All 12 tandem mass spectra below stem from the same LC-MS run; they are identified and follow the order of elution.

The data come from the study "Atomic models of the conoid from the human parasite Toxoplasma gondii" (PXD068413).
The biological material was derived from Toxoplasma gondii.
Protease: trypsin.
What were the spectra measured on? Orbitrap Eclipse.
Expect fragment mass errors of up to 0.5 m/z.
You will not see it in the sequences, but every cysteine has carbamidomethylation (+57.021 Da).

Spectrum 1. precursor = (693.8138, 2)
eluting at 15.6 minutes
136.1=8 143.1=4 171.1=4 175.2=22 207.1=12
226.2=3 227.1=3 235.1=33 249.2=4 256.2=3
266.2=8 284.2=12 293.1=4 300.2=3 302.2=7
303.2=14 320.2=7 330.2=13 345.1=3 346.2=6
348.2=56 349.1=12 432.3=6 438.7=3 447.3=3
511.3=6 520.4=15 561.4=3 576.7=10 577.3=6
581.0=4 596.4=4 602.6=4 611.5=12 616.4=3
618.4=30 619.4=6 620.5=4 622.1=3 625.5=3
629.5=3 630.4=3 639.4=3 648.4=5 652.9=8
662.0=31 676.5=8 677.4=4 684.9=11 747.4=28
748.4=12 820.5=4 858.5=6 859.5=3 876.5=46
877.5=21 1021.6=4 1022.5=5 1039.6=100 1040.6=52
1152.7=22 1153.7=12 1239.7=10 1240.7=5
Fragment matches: 175.2 [y1 +R], 303.2 [y2 +K], 432.3 [y3 +E], 561.4 [y4 +E], 618.4 [y5 +G], 747.4 [y6 +E], 876.5 [y7 +E], 438.7 [y7 2+], 1039.6 [y8 +Y], 520.4 [y8 2+], 1152.7 [y9 +I], 576.7 [y9 2+], 1239.7 [y10 +S], 235.1 [b2 +M[Oxidation]S], 348.2 [b3 +I], 511.3 [b4 +Y], 858.5 [y7-H2O], 1021.6 [y8-H2O], 1022.5 [y8-NH3], 611.5 [y10-H2O 2+], 330.2 [b3-H2O], 207.1 [a2], 320.2 [a3], 684.9 [precursor-H2O 2+], 136.1 [immonium Y], 619.4 [y5 isotope], 748.4 [y6 isotope], 877.5 [y7 isotope], 1040.6 [y8 isotope], 1153.7 [y9 isotope], 1240.7 [y10 isotope]
Suggested sequence: M[Oxidation]SIYEEGEEKR, probability 99%

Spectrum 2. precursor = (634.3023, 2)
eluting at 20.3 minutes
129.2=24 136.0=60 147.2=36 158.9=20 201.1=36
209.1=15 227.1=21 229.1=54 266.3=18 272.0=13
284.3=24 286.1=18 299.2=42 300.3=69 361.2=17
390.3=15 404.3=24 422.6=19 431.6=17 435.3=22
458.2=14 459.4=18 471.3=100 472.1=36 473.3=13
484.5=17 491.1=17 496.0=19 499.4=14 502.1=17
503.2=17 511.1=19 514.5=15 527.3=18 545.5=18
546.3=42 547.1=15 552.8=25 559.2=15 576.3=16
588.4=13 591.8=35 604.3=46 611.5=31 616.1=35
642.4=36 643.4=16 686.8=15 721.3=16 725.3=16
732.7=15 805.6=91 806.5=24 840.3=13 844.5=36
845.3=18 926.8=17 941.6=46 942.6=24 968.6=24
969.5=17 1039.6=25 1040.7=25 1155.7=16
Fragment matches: 147.2 [y1 +K], 284.3 [y2 +H], 527.3 [y5 +TAA], 642.4 [y6 +D], 805.6 [y7 +Y], 968.6 [y8 +Y], 1039.6 [y9 +A], 229.1 [b2 +LD], 300.3 [b3 +A], 129.2 [y1-H2O], 266.3 [y2-H2O], 201.1 [a2], 435.3 [a4], 136.0 [immonium Y], 643.4 [y6 isotope], 806.5 [y7 isotope], 969.5 [y8 isotope]
Suggested sequence: LDAYYDTAAHK, probability 99%

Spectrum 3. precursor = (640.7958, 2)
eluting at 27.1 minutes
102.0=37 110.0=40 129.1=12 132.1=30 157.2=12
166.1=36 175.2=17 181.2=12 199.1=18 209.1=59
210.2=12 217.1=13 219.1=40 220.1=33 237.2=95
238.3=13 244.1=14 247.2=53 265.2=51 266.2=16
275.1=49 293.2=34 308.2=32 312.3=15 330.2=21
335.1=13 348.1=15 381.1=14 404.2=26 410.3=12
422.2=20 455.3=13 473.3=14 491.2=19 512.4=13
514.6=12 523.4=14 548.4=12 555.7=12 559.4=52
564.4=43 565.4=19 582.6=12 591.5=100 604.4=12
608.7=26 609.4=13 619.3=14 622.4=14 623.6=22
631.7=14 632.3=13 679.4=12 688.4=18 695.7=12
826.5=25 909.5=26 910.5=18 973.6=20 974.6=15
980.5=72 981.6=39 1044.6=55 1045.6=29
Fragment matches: 175.2 [y1 +R], 564.4 [y5], 679.4 [y6 +D], 826.5 [y7 +F], 973.6 [y8 +M[Oxidation]], 1044.6 [y9 +A], 591.5 [y10 2+ +H], 237.2 [b2 +VH], 308.2 [b3 +A], 455.3 [b4 +M[Oxidation]], 157.2 [y1-H2O], 219.1 [b2-H2O], 209.1 [a2], 110.0 [immonium H], 565.4 [y5 isotope], 974.6 [y8 isotope], 1045.6 [y9 isotope]
Suggested sequence: VHAM[Oxidation]FDGFQGR, probability 99%

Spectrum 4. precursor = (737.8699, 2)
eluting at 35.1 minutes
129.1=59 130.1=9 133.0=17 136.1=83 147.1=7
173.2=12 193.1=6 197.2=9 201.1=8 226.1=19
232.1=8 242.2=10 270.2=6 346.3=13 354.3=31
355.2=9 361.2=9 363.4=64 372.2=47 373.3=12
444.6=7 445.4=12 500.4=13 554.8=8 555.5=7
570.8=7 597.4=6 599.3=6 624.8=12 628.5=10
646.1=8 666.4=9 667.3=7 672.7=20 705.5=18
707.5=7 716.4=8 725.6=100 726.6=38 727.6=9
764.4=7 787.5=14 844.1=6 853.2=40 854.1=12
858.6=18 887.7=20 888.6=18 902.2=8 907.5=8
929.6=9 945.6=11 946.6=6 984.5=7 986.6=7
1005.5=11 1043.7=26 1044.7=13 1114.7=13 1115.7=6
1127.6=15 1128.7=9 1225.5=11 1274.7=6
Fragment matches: 147.1 [y1 +K], 346.3 [y3 +AQ], 445.4 [y4 +V], 716.4 [y7 +EAA], 787.5 [y8 +A], 858.6 [y9 +A], 929.6 [y10 +A], 986.6 [y11 +G], 1043.7 [y12 +G], 1114.7 [y13 +A], 1274.7 [y14 +C], 201.1 [b2 +SL], 361.2 [b3 +C], 599.3 [b7-H2O], 173.2 [a2], 1044.7 [y12 isotope], 1115.7 [y13 isotope]
Suggested sequence: SLCAGGAAAEAAVAQK, probability 99%

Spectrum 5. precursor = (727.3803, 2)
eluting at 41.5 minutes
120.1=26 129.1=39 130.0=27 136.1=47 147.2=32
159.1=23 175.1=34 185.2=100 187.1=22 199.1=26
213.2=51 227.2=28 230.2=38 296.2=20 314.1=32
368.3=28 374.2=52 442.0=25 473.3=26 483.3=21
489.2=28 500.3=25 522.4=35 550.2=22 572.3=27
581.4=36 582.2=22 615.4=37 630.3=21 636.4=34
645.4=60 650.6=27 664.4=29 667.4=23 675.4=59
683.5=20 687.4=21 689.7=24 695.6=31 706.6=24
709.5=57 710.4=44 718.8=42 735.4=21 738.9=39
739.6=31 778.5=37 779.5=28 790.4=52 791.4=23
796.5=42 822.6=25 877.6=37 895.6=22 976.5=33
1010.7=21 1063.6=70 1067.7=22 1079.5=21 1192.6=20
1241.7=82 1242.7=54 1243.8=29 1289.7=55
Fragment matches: 147.2 [y1 +K], 581.4 [y5], 709.5 [y6 +Q], 822.6 [y7 +I], 1010.7 [y9 +ST], 1067.7 [y10 +G], 1241.7 [y12 +SS], 213.2 [b2 +IV], 129.1 [y1-H2O], 1289.7 [b13-H2O], 185.2 [a2], 718.8 [precursor-H2O 2+], 120.1 [immonium F], 1242.7 [y12 isotope]
Suggested sequence: IVSSGSTIQGFETK, probability 99%

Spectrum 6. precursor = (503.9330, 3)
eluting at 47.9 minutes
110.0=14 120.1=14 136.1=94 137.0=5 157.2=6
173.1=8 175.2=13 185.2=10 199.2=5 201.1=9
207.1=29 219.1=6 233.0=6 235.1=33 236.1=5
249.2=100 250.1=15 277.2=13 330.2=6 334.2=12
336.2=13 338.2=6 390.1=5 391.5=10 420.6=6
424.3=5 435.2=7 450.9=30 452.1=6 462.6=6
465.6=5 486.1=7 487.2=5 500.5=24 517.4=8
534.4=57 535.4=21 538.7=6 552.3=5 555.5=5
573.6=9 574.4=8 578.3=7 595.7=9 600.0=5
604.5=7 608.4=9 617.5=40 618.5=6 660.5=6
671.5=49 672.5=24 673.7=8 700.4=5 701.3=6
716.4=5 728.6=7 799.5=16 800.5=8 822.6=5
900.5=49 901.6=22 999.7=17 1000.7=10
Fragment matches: 175.2 [y1 +R], 338.2 [y2 +Y], 534.4 [y4 +PV], 671.5 [y5 +H], 799.5 [y6 +Q], 900.5 [y7 +T], 450.9 [y7 2+], 999.7 [y8 +V], 500.5 [y8 2+], 334.2 [y8 3+], 617.5 [y10 2+ +SF], 277.2 [b2 +YI], 157.2 [y1-H2O], 517.4 [y4-NH3], 608.4 [y10-H2O 2+], 249.2 [a2], 336.2 [a3 or y5 2+], 110.0 [immonium H], 120.1 [immonium F], 136.1 [immonium Y], 535.4 [y4 isotope], 672.5 [y5 isotope], 800.5 [y6 isotope], 901.6 [y7 isotope], 1000.7 [y8 isotope]
Suggested sequence: YISFVTQHPVYR, probability 99%

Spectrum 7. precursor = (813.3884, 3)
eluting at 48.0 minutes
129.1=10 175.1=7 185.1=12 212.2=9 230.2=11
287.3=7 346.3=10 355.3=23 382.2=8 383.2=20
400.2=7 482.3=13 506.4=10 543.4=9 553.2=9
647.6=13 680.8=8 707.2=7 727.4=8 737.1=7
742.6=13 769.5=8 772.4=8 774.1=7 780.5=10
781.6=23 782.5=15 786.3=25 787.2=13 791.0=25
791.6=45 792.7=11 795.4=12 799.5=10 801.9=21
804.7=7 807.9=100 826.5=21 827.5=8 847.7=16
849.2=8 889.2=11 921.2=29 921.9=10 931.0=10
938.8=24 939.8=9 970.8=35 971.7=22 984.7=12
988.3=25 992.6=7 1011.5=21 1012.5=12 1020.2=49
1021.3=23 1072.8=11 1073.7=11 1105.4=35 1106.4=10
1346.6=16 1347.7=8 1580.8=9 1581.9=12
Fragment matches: 175.1 [y1 +R], 543.4 [y5], 769.5 [y7 +PE], 1011.5 [y10 +GQG], 506.4 [y10 2+], 1346.6 [y13 +GYD], 742.6 [y14 2+ +H], 1580.8 [y15 +P], 791.0 [y15 2+], 847.7 [y16 2+ +L], 921.2 [y17 2+ +M[Oxidation]], 970.8 [y18 2+ +V], 647.6 [y18 3+], 1020.2 [y19 2+ +V], 1105.4 [y21 2+ +GI], 737.1 [y21 3+], 230.2 [b2 +QT], 287.3 [b3 +G], 400.2 [b4 +I], 212.2 [b2-H2O], 382.2 [b4-H2O], 383.2 [b4-NH3], 482.3 [b5-NH3], 727.4 [b7-H2O], 826.5 [y8 or b16-H2O 2+], 807.9 [precursor-H2O 3+], 1012.5 [y10 isotope], 1347.7 [y13 isotope]
Suggested sequence: QTGIVVM[Oxidation]LPHGYDGQGPEHSSGR, probability 99%

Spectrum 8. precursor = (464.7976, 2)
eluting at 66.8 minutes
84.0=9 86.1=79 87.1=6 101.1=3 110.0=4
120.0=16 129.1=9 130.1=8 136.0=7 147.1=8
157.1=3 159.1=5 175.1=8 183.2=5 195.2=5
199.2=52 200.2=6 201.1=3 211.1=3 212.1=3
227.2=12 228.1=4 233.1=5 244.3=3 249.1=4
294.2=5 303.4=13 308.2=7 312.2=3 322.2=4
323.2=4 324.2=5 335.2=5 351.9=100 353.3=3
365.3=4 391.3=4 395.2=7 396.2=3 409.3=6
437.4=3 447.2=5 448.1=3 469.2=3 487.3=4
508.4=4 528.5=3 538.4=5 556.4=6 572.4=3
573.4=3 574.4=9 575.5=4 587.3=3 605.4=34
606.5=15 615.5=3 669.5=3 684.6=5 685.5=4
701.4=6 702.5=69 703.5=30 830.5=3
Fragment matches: 147.1 [y1 +K], 294.2 [y2 +F], 395.2 [y3 +T], 508.4 [y4 +I], 605.4 [y5 +P], 303.4 [y5 2+], 702.5 [y6 +P], 351.9 [y6 2+], 227.2 [b2 +LL], 324.2 [b3 +P], 129.1 [y1-H2O], 587.3 [y5-H2O], 199.2 [a2], 120.0 [immonium F], 396.2 [y3 isotope], 606.5 [y5 isotope], 703.5 [y6 isotope]
Suggested sequence: LLPPITFK, probability 99%

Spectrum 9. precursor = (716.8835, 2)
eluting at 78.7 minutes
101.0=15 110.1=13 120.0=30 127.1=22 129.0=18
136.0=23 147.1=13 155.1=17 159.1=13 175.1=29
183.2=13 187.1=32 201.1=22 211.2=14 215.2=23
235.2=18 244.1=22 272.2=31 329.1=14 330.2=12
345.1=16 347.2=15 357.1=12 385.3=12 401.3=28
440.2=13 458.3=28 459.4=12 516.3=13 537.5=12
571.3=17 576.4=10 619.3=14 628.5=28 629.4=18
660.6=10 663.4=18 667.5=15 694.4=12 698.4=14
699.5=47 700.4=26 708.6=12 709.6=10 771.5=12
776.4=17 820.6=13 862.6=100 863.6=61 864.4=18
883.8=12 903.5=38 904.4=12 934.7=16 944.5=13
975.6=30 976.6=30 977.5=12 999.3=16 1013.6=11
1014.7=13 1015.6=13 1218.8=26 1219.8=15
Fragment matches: 175.1 [y1 +R], 272.2 [y2 +P], 385.3 [y3 +L], 628.5 [y5 +GW], 699.5 [y6 +A], 862.6 [y7 +Y], 975.6 [y8 +I], 1218.8 [y10 +DQ], 660.6 [y11 2+ +T], 215.2 [b2 +IT], 458.3 [b4 +DQ], 187.1 [a2], 571.3 [b5 or y4], 136.0 [immonium Y], 159.1 [immonium W], 459.4 [b4 isotope], 700.4 [y6 isotope], 863.6 [y7 isotope], 1219.8 [y10 isotope]
Suggested sequence: ITDQIYAGWLPR, probability 99%

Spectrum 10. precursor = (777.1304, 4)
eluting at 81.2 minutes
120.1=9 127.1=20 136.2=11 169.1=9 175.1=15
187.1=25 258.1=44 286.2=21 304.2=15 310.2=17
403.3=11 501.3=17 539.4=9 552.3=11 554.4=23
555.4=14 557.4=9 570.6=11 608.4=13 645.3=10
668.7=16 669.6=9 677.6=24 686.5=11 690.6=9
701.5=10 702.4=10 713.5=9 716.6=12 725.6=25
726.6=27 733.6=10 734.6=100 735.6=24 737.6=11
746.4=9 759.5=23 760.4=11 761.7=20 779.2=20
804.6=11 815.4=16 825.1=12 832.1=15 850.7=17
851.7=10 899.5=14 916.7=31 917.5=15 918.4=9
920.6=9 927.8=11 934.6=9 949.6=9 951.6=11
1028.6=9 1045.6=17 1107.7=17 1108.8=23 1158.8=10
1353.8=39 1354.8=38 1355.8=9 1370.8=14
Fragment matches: 175.1 [y1 +R], 501.3 [y3 +YY], 701.5 [y5 +SL], 815.4 [y6 +N], 916.7 [y7 +T], 1045.6 [y8 +E], 1158.8 [y9 +L], 1370.8 [y11 +PD], 286.2 [b2 +VW], 899.5 [y7-NH3], 1028.6 [y8-NH3], 258.1 [a2], 120.1 [immonium F], 136.2 [immonium Y], 917.5 [y7 isotope]
Suggested sequence: VWPERPQPVFTEGDPPDLETNSLYYR, probability 99%

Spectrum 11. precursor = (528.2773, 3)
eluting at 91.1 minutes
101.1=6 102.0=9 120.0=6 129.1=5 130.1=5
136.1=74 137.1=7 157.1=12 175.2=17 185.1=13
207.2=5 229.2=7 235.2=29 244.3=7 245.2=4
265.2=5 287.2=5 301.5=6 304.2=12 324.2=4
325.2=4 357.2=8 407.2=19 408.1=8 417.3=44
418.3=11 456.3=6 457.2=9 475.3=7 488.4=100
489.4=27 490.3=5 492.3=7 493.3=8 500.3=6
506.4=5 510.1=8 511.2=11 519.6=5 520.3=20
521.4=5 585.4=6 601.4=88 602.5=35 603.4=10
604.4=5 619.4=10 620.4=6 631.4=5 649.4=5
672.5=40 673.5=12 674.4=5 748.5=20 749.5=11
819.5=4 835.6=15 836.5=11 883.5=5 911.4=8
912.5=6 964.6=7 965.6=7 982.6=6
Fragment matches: 175.2 [y1 +R], 304.2 [y2 +E], 417.3 [y3 +L], 488.4 [y4 +A], 601.4 [y5 +L], 672.5 [y6 +A], 835.6 [y7 +Y], 964.6 [y8 +E], 407.2 [b3 +YDQ], 520.3 [b4 +L], 619.4 [b5 +V], 748.5 [b6 +E], 911.4 [b7 +Y], 456.3 [b7 2+], 982.6 [b8 +A], 157.1 [y1-H2O], 287.2 [y2-NH3], 631.4 [b11-H2O 2+], 136.1 [immonium Y], 489.4 [y4 isotope], 521.4 [b4 isotope], 602.5 [y5 isotope], 673.5 [y6 isotope], 749.5 [b6 isotope], 912.5 [b7 isotope]
Suggested sequence: YDQLVEYALALER, probability 99%

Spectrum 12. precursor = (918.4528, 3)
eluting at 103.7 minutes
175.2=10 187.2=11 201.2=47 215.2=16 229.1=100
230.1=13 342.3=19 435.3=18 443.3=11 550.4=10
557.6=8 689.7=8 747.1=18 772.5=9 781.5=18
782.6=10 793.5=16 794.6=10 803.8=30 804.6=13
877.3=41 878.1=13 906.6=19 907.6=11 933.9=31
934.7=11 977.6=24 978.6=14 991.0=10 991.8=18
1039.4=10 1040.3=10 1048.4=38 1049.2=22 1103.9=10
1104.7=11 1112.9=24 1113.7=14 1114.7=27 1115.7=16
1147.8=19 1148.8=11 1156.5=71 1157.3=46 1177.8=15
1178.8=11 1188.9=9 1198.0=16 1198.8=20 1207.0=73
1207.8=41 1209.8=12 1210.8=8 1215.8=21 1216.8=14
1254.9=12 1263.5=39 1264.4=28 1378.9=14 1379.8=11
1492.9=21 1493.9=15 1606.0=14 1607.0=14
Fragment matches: 175.2 [y1 +R], 435.3 [y3 +LF], 550.4 [y4 +D], 793.5 [y6 +NE], 906.6 [y7 +L], 977.6 [y8 +A], 1114.7 [y9 +H], 1215.8 [y10 +T], 1378.9 [y11 +Y], 1492.9 [y12 +N], 747.1 [y12 2+], 1606.0 [y13 +L], 803.8 [y13 2+], 877.3 [y14 2+ +F], 933.9 [y15 2+ +L], 991.0 [y16 2+ +D], 1048.4 [y17 2+ +N], 1112.9 [y18 2+ +E], 1156.5 [y19 2+ +S], 1207.0 [y20 2+ +T], 1263.5 [y21 2+ +L], 229.1 [b2 +VE], 342.3 [b3 +L], 443.3 [b4 +T], 201.2 [a2], 794.6 [y6 isotope], 907.6 [y7 isotope], 978.6 [y8 isotope], 1115.7 [y9 isotope], 1379.8 [y11 isotope], 1493.9 [y12 isotope], 1607.0 [y13 isotope]
Suggested sequence: VELTSENDLFLNYTHALNEDLFR, probability 99%